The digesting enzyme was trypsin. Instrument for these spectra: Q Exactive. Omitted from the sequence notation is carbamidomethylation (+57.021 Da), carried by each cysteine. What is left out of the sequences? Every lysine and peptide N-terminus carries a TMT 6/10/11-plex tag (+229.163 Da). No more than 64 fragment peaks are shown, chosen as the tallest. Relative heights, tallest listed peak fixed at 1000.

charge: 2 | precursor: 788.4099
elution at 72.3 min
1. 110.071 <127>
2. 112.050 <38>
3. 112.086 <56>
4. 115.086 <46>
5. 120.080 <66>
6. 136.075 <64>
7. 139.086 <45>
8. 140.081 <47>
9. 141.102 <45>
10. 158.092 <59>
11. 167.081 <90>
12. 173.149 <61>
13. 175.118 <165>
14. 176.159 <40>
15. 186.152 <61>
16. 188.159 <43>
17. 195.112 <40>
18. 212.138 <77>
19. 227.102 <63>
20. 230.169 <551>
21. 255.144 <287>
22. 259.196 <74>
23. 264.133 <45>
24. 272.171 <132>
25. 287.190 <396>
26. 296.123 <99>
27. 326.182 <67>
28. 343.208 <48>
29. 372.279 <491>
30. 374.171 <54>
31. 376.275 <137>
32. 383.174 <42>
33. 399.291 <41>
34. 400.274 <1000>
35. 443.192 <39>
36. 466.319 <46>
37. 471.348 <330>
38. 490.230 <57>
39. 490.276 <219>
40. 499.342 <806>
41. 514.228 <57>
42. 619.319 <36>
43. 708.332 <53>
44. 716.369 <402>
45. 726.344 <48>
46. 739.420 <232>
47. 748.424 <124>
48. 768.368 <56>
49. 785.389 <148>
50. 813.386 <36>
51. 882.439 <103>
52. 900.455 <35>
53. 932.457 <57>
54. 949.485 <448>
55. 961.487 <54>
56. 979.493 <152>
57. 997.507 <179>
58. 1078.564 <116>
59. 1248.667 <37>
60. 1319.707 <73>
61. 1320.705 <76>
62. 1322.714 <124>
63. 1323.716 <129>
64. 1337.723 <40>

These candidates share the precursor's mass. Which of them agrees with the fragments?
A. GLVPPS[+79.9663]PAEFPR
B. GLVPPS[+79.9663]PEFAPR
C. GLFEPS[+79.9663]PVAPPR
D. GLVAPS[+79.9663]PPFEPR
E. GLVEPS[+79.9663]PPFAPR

The answer is GLVPPS[+79.9663]PEFAPR, option B.

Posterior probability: 0.99
Annotated peaks: 112.086 -> imm(R-NH3); 120.080 -> imm(F); 158.092 -> y1-NH3; 175.118 -> y1; 195.112 -> internal PP; 227.102 -> internal PE; 230.169 -> intact tag; 255.144 -> y2-NH3; 259.196 -> a1; 272.171 -> y2; 287.190 -> b1; 326.182 -> y3-NH3; 343.208 -> y3; 372.279 -> a2; 374.171 -> internal PEF; 400.274 -> b2; 471.348 -> a3; 490.276 -> y4; 499.342 -> b3; 619.319 -> y5; 716.369 -> y6; 739.420 -> p-H3PO4 2+; 785.389 -> y7-H3PO4; 882.439 -> y8-H3PO4; 979.493 -> y9-H3PO4; 1078.564 -> y10-H3PO4